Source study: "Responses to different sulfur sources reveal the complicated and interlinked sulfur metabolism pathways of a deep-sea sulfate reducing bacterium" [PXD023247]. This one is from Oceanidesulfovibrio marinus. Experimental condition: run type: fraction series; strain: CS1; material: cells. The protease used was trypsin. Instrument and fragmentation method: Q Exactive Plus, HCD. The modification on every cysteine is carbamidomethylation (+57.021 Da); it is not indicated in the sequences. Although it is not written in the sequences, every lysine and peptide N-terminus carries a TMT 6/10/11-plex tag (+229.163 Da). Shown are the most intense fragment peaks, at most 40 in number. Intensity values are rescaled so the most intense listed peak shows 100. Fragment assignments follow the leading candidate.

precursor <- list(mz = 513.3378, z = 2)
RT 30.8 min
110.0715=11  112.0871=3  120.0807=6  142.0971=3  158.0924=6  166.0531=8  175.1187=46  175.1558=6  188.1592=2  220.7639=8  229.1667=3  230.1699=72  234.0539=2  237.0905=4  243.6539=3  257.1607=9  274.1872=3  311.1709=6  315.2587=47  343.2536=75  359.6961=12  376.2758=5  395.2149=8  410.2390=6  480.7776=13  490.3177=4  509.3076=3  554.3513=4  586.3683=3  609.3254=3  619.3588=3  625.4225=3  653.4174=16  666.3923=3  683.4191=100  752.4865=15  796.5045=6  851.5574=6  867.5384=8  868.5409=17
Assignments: 112.0871 -> imm R-NH3; 158.0924 -> y1-NH3; 175.1187 -> y1; 230.1699 -> cleaved tag; 257.1607 -> y2-NH3; 274.1872 -> y2; 311.1709 -> int(PGGV); 315.2587 -> a1; 343.2536 -> b1; 410.2390 -> int(PGGVV); 509.3076 -> int(PGGVVV); 554.3513 -> b4; 586.3683 -> y6; 625.4225 -> a5; 653.4174 -> b5; 666.3923 -> y7-NH3; 683.4191 -> y7; 752.4865 -> b6; 851.5574 -> b7
What it could be:
* IPGGVVVR: confident
Theoretical neutral mass: 1024.6596 Da
Mass error: +1.4 ppm
Share of listed intensity explained: 76%
Cleavages seen: 6 of 7
Species: Oceanidesulfovibrio marinus